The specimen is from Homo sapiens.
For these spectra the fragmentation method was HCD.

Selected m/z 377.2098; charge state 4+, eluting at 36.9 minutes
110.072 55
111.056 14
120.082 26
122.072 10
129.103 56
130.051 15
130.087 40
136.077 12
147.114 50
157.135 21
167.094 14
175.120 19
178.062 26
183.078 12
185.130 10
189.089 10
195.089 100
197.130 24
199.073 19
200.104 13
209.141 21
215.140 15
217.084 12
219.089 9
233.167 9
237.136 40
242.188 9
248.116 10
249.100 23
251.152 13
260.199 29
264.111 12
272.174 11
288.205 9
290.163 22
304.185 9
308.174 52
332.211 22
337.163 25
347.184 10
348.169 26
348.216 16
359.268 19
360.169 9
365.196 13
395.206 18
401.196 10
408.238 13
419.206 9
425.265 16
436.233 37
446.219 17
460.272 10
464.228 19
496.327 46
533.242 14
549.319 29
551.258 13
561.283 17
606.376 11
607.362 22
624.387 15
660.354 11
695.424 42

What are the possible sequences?
GHLSSSELAQHVLK [very high]

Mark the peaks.
imm(H) 110.072, y1-H2O 129.103, y1-NH3 130.087, y1 147.114, int. LA-CO 157.135, a2 167.094, int. LA 185.130, int. SE-CO 189.089, b2 195.089, int. SE-H2O 199.073, int. AQ 200.104, int. HV-CO 209.141, int. SE 217.084, int. HV 237.136, y2-H2O 242.188, int. HL 251.152, y2 260.199, b3-H2O 290.163, y5-NH3++ 304.185, b3 308.174, int. AQH 337.163, y6++ 348.216, y3 359.268, int. QHV 365.196, b4 395.206, int. AQHV 436.233, y8-H2O++ 460.272, b5-H2O 464.228, y4 496.327, b6-H2O 551.258, y5-NH3 607.362, y5 624.387, y6 695.424

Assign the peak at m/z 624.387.
That's y5 at m/z 624.387, in other words the last 5 residues (QHVLK), charge 1+.

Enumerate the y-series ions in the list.
y1, y2, y3, y4, y5 and y6.

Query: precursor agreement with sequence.
Theory gives m/z 377.2072; the error is then +6.8 ppm.

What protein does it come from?
Follistatin-related protein 4 (FSTL4, Q6MZW2), residues 192 to 205.